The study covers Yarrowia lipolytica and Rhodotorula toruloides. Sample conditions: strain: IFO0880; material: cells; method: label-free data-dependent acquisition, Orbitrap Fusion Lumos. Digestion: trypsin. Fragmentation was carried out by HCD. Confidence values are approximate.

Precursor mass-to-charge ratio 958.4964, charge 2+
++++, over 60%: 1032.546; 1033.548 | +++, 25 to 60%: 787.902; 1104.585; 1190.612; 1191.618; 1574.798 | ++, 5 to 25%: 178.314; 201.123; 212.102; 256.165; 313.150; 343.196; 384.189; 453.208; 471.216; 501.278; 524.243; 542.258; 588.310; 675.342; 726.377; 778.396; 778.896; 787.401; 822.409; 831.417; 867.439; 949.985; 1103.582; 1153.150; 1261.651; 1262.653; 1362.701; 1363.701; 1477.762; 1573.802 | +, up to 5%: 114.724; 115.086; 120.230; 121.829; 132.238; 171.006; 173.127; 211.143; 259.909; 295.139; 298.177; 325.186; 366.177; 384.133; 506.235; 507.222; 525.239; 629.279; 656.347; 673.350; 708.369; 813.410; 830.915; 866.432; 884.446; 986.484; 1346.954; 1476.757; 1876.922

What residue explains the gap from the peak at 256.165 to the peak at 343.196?
A residue mass of 87.032, that of serine (S), matches the observed gap of 87.031.

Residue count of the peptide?
It contains 20 residues.

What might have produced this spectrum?
AALSPNTASAPIFSSPSAAR, probability 99%

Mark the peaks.
501.28 y5, 588.31 y6, 675.34 y7, 822.41 y8, 1032.55 y10, 1103.58 y11, 1190.61 y12, 1261.65 y13, 1362.70 y14, 1573.80 y16, 787.40 y16 2+, 830.92 y17 2+, 256.17 b3, 343.20 b4, 726.38 b8, 813.41 b9, 884.45 b10, 778.40 y16-H2O 2+, 325.19 b4-H2O, 708.37 b8-H2O, 866.43 b10-H2O, 115.09 a2, 949.99 parent-NH3 2+, 295.14 internal-PNT-H2O, 298.18 internal-LSP, 313.15 internal-PNT, 384.19 internal-PNTA, 471.22 internal-PNTAS, 542.26 internal-PNTASA, 867.44 b10-H2O 13C

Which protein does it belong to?
BY PROTMAP: gi|647400045|emb|CDR45150.1| RHTO0S10e05556g1_1 [Rhodosporidium toruloides] (FGENESH: predicted gene_6.174, A0A0K3CJP9, Rhodotorula toruloides), residues 1979 to 1998 (not unique: other genes encoding it, 1).